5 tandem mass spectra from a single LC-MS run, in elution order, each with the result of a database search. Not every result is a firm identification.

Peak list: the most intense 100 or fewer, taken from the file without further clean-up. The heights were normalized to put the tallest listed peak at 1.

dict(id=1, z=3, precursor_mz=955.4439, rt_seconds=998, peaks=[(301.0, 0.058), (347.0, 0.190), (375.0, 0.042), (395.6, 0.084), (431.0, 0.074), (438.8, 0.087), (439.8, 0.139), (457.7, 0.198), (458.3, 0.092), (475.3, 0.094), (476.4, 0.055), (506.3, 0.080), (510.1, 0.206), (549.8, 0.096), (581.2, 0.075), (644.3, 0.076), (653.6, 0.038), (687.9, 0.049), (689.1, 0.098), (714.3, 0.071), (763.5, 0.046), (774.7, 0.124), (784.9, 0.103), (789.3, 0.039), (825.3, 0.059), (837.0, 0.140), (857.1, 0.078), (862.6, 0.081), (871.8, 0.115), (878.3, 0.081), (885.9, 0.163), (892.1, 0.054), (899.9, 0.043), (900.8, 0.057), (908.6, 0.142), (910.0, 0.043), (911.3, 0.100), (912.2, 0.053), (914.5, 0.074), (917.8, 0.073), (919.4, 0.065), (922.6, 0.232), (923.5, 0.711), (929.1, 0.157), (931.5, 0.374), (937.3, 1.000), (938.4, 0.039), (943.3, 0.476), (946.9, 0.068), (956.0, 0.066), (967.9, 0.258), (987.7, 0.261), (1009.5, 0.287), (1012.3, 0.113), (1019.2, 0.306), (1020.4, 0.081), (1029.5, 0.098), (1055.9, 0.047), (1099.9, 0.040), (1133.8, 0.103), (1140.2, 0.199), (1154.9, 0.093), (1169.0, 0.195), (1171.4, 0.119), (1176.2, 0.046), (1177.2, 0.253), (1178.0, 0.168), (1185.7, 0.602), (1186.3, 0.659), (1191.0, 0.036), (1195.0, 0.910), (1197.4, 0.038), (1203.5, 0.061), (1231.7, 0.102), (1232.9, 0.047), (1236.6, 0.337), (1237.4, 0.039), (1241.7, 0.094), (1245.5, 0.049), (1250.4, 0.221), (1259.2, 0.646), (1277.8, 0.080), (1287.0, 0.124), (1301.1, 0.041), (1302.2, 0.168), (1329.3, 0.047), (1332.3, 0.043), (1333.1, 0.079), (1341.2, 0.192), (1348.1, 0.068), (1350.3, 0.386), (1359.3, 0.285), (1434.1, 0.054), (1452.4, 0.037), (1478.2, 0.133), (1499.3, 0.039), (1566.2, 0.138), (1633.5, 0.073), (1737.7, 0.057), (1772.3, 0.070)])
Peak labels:
347.0: y3
510.1: y4
581.2: y5
911.3: y8
1012.3: y9
1140.2: y10
1197.4: y11
923.5: y18 2+
987.7: y19 2+
1195.0: y23 2+
1245.5: y24 2+
375.0: b4
789.3: b8
1019.2: b10
1452.4: b15
862.6: b18 2+
1259.2: b25 2+
1359.3: b27 2+
784.9: y15-H2O 2+
1029.5: y20-H2O 2+
1236.6: y24-H2O 2+
1287.0: y25-H2O 2+
774.7: b16-H2O 2+
825.3: b17-H2O 2+
917.8: b19-H2O 2+
1169.0: b24-H2O 2+
1350.3: b27-H2O 2+
1250.4: b25-H2O 2+ or a13
912.2: y8 M+1
Suggested sequence: ATTTTPDTTEN(deam)GSSSNTGQTTTQAYTVK (confidence 55%); ATTTTPDTTENGSSSN(deam)TGQTTTQAYTVK (confidence 25%)
The fragments leave the site open.
Taxon: Trichococcus patagoniensis

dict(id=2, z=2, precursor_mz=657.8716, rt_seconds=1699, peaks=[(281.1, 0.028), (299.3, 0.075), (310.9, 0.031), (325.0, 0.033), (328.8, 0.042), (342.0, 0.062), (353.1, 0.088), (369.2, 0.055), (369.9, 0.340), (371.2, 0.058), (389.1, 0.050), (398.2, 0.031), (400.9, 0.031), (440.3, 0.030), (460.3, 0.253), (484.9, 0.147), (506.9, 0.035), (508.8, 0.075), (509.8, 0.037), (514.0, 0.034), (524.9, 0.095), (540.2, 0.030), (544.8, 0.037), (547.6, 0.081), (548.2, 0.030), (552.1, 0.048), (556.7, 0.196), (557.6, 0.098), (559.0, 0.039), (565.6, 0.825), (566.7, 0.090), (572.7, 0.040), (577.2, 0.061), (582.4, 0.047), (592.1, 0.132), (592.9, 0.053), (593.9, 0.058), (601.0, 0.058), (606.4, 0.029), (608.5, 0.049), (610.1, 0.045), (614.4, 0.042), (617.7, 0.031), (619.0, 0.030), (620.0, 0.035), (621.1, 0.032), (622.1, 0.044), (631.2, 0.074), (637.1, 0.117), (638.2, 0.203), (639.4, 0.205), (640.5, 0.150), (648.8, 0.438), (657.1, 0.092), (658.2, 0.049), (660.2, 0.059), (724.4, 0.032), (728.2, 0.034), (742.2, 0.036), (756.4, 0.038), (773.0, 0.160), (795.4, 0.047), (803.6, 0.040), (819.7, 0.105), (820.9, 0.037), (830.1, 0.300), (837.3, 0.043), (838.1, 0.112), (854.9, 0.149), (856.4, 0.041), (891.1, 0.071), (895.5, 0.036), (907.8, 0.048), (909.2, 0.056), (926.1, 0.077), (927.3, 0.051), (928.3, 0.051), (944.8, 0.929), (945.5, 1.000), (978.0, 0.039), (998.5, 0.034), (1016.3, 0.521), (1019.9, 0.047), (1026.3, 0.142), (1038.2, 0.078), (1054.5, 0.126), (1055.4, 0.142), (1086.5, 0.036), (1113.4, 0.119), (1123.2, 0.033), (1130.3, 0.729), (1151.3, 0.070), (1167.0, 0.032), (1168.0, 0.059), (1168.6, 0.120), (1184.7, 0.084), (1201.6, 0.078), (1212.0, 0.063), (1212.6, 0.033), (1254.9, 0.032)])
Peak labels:
389.1: y3
559.0: y5
660.2: y6
830.1: y8
945.5: y9
1016.3: y10
1130.3: y11
565.6: y11 2+
369.9: b4
484.9: b5
926.1: b10
1055.4: b11
1168.6: b12
928.3: y9-NH3
556.7: y11-H2O 2+
592.1: y12-H2O 2+
353.1: b4-NH3
524.9: b6-NH3
637.1: b7-H2O
638.2: b7-NH3
838.1: b9-NH3
909.2: b10-NH3
1038.2: b11-NH3
1151.3: b12-NH3
342.0: a4
648.8: prec-H2O 2+
Suggested sequence: IANAN(deam)GLTVAELK (confidence 99%)
Formula: C57H99N15O20; Taxon: Trichococcus patagoniensis

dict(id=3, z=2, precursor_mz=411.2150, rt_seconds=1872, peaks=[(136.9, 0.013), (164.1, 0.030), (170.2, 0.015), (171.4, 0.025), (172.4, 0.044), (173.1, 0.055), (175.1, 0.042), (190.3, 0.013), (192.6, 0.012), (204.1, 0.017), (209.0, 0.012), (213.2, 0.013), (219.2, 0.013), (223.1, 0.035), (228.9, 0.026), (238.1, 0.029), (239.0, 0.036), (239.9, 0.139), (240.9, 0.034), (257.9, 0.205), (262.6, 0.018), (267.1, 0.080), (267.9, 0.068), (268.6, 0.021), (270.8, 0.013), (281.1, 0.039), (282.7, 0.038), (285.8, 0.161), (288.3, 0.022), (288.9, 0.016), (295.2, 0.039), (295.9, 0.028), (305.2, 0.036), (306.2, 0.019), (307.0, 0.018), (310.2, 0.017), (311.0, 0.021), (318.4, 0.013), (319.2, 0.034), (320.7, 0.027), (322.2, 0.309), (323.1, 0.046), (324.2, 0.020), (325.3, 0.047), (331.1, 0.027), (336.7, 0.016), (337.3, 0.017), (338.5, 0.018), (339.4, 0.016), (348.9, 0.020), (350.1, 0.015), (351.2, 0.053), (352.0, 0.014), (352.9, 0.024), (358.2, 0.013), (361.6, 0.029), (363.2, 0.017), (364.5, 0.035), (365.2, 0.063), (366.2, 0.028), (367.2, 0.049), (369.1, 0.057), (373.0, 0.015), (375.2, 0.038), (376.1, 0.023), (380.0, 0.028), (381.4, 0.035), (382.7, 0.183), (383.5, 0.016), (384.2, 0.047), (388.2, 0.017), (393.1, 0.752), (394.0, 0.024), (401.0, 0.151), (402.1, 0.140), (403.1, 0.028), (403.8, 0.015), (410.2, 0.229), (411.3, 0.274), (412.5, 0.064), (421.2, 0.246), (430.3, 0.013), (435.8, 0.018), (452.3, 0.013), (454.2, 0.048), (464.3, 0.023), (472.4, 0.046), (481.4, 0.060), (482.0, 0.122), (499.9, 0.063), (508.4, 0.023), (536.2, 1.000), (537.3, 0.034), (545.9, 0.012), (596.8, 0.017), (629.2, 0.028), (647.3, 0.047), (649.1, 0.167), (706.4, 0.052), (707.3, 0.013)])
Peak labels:
175.1: y1
322.2: y2
421.2: y3
536.2: y4
649.1: y5
706.4: y6
173.1: b2
285.8: b3
401.0: b4
647.3: b6
305.2: y2-NH3
384.2: b4-NH3
482.0: b5-H2O
629.2: b6-H2O
257.9: a3
537.3: y4 M+1
707.3: y6 M+1
Suggested sequence: N(deam)GIDVFR (confidence 99%)
Formula: C36H56N10O12; Taxon: Trichococcus patagoniensis

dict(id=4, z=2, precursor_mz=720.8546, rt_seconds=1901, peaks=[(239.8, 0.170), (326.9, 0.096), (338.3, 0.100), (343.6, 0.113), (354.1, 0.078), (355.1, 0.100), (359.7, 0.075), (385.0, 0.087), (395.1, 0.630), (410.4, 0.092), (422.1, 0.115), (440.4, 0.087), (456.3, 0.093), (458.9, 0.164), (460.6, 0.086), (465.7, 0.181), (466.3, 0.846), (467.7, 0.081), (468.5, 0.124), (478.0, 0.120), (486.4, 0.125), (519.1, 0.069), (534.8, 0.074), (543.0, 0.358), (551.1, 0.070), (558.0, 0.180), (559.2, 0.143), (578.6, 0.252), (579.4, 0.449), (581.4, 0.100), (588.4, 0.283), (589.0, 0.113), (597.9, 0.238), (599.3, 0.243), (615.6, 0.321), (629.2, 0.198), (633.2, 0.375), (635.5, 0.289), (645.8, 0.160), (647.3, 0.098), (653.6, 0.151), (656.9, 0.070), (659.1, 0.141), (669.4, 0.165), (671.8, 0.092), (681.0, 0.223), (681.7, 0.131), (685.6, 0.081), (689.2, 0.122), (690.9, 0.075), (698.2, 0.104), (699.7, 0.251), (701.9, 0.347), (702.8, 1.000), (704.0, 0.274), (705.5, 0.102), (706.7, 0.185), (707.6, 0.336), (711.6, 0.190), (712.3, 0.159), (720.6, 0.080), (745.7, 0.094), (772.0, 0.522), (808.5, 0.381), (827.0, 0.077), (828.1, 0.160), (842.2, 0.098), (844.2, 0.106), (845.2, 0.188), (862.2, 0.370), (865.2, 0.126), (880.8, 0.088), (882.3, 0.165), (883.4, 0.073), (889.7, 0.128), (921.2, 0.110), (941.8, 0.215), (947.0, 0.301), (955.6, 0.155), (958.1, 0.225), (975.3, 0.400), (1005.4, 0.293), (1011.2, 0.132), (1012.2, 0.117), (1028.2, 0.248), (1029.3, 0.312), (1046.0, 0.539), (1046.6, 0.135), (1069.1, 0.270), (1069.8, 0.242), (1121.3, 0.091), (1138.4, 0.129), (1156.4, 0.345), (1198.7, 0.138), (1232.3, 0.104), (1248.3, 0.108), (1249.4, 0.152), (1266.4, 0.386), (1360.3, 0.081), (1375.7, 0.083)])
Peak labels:
395.1: y3
466.3: y4
707.6: y6
808.5: y7
1156.4: y10
635.5: y11 2+
633.2: b6
862.2: b8
975.3: b9
1046.6: b10
1266.4: b12
1138.4: y10-H2O
355.1: b4-NH3
1249.4: b12-NH3
711.6: prec-H2O 2+
Suggested sequence: GNISNFTQLAGM(diox)R (confidence 90%)
Formula: C59H97N19O21S; Taxon: Trichococcus patagoniensis

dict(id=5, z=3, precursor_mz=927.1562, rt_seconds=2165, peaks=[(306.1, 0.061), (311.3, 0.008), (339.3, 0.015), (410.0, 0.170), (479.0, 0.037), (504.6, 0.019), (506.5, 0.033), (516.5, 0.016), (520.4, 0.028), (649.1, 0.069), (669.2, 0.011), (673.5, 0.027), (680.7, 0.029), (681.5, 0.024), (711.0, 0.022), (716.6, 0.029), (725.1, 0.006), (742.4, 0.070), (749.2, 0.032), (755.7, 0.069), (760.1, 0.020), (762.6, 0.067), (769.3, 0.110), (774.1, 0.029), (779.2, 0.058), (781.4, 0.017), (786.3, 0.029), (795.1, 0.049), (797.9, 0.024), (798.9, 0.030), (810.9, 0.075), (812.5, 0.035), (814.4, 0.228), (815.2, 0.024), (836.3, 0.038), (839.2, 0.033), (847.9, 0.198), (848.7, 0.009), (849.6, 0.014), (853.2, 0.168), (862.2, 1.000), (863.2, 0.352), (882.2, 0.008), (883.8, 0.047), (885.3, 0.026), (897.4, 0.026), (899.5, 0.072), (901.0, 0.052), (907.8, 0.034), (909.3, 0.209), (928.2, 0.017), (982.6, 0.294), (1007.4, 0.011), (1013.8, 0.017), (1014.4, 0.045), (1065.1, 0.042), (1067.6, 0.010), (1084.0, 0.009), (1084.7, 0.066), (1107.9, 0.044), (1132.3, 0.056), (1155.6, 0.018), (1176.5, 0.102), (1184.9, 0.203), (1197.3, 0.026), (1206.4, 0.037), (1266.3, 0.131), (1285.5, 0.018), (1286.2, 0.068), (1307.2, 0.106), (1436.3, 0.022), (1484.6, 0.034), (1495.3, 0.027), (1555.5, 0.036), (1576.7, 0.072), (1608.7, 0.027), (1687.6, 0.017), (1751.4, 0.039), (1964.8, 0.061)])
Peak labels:
814.4: y7
885.3: y8
1184.9: y24 2+
410.0: b5
649.1: b8
853.2: b10
1206.4: b14
812.5: b18 2+
847.9: b19 2+
1964.8: b22
982.6: b22 2+
1266.3: b27 2+
897.4: y18-H2O 2+
1176.5: y24-NH3 2+ or y24-H2O 2+
815.2: y7 M+1
Suggested sequence: AAPAVPAAGFNPAAM(ox)AAQAAQAPVLQETK selected as M+1 (confidence 90%)
Formula: C122H196N34O38S; Taxon: Trichococcus patagoniensis

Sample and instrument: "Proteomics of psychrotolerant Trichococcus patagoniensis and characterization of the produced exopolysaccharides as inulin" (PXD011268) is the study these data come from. The biological source of the sample is Trichococcus patagoniensis. The sample: strain: DSM 18806T; material: cells; treatment: growth at 0 °C; extract: French press lysate, in-gel tryptic digest; fraction: gel slice a. Cleaved with trypsin. Spectra were acquired by CID fragmentation; the instrument was LTQ Orbitrap. Fragment masses are of low resolution, good to about 0.5 m/z.